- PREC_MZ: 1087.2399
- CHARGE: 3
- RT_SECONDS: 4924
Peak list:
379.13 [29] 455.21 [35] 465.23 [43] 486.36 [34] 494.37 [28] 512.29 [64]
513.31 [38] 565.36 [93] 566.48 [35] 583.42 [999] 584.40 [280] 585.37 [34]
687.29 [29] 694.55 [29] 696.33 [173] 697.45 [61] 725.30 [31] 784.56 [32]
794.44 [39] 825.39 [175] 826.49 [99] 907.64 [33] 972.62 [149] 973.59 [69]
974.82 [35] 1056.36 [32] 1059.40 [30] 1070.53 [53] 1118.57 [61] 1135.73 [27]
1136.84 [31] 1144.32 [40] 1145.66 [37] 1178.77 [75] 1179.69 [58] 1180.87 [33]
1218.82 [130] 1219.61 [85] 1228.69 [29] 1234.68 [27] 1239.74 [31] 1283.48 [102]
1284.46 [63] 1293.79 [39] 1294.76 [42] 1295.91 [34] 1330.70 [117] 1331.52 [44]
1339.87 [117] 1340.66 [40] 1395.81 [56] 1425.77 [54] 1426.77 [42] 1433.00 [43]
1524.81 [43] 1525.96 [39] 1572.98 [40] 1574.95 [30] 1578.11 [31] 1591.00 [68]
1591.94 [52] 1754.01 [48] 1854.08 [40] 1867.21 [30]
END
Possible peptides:
1. [-17.0265]-QALTDALEFDGPALVEVLTDPNALSLPPEIK (0.90)
Modified residues: cyclisation to pyroglutamate on the N-terminus
Elemental formula: C148H235N33O49
Calculated monoisotopic mass: 3258.6911 Da
Share of listed intensity explained: 57%
Order not shown by the fragments: A2-D5, A6-E8, D10-L14, E16-T19, P21-L26, P28-K31
Annotation: 583.42 is y5 | 584.40 is y5 13C | 825.39 is b8 | 696.33 is b7 or y6 | 972.62 is b9 | 826.49 is b8 13C | 565.36 is b6-H2O or y5-H2O | 1178.77 is y11 | 973.59 is b9 13C | 512.29 is b5 | 1179.69 is y11 13C | 1425.77 is b14 | 1070.53 is b10-NH3 | 1524.81 is b15 | 1426.77 is b14 13C | 1294.76 is b13-H2O | 1525.96 is b15 13C | 1293.79 is y12 | 1295.91 is b13-H2O 13C | 486.36 is y4 | 1574.95 is y30(2+) | 494.37 is b5-H2O

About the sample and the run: The sample analysed here came from Cutibacterium granulosum DSM 20700. The protein sample was treated with trypsin for digestion. MS instrument: Orbitrap Fusion Lumos | fragmentation: CID. MS2 resolution: low (0.5 m/z tolerance).